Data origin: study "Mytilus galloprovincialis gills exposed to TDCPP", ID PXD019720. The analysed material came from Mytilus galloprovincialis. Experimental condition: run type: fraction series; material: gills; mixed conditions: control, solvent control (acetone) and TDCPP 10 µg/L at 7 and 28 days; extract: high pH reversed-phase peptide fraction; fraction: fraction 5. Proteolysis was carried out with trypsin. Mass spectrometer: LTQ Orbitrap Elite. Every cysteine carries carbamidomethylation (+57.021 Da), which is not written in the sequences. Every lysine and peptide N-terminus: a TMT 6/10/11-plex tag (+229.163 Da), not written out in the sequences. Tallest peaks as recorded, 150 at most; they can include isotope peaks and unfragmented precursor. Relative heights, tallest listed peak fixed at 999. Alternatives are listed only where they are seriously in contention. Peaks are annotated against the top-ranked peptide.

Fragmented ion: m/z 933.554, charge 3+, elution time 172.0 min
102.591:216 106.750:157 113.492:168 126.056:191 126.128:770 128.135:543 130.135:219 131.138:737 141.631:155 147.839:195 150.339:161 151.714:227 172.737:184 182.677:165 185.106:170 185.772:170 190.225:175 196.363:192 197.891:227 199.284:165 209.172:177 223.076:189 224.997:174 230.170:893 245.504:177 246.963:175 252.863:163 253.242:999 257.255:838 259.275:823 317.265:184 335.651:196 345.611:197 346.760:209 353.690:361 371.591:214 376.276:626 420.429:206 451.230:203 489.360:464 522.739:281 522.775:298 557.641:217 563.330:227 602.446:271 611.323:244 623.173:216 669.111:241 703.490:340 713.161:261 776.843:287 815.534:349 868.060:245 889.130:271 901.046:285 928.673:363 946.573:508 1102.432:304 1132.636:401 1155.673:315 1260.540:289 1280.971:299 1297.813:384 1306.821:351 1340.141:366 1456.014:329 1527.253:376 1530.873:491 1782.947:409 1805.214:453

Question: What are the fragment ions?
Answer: 376.28 y1 +K, 489.36 y2 +I, 602.45 y3 +L, 703.49 y4 +T, 946.57 y6 +NE, 1132.64 y8 +DA, 1530.87 y12, 815.53 b3 +DLK, 1155.67 b6 +PEN, 230.17 whole tag, 126.13 tag reporter, 128.14 tag reporter, 130.14 tag reporter, 131.14 tag reporter

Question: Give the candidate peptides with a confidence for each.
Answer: DLKPENILLATDANETLIK (confidence 99%)

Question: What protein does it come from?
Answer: Serine/threonine-protein kinase Chk2 (MGAL_10B060534, A0A8B6BTP5), residues 284 to 302.

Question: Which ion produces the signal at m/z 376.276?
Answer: The ion at m/z 376.276 is y1, corresponding to the last residue (K), charge 1+.

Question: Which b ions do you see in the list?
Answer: b3 and b6.

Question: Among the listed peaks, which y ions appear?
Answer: y1, y2, y3, y4, y6, y8 and y12.